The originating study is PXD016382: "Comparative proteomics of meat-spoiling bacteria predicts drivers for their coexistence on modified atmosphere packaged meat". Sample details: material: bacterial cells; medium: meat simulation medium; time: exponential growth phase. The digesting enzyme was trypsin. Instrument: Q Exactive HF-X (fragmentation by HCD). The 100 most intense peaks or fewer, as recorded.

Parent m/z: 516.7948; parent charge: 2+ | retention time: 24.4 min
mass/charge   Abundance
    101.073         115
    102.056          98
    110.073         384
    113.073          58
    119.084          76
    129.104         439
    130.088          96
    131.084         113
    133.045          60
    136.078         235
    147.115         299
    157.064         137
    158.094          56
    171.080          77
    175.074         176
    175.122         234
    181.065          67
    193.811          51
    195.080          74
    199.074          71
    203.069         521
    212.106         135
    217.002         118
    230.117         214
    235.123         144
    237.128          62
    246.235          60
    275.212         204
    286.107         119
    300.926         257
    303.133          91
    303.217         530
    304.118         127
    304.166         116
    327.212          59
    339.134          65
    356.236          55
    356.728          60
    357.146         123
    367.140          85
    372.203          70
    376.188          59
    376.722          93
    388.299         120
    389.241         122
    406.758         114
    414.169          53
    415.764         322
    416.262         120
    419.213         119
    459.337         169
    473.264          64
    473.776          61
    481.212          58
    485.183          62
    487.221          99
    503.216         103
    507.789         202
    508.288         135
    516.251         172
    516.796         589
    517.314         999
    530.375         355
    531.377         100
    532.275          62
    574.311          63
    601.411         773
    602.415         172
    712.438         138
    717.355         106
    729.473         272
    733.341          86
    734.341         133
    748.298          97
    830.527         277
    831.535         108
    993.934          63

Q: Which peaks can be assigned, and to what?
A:
147.115,y1
275.212,y2
388.299,y3
459.337,y4
530.375,y5
601.411,y6
729.473,y7
830.527,y8
415.764,y8^2
203.069,b2
304.118,b3
503.216,b5
129.104,y1-H2O
130.088,y1-NH3
712.438,y7-NH3
356.728,y7-NH3^2
406.758,y8-H2O^2
286.107,b3-H2O
414.169,b4-H2O
175.074,a2
507.789,precursor-H2O^2
516.796,precursor^2
212.106,internal TQ-H2O
230.117,internal TQ
101.073,imm. Q
416.262,y8^2 13C
508.288,precursor-H2O^2 13C
531.377,y5 13C
602.415,y6 13C
831.535,y8 13C

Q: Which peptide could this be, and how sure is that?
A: SDTQAAALKK
Confidence: 0.99
Not ruled out: -

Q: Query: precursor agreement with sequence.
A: Referenced to the computed m/z of 516.7878, the error is +13.5 ppm.

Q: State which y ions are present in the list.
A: y1, y2, y3, y4, y5, y6, y7 and y8.

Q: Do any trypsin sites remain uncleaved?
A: 1; cleavage was missed after K9.

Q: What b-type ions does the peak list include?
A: b2, b3 and b5.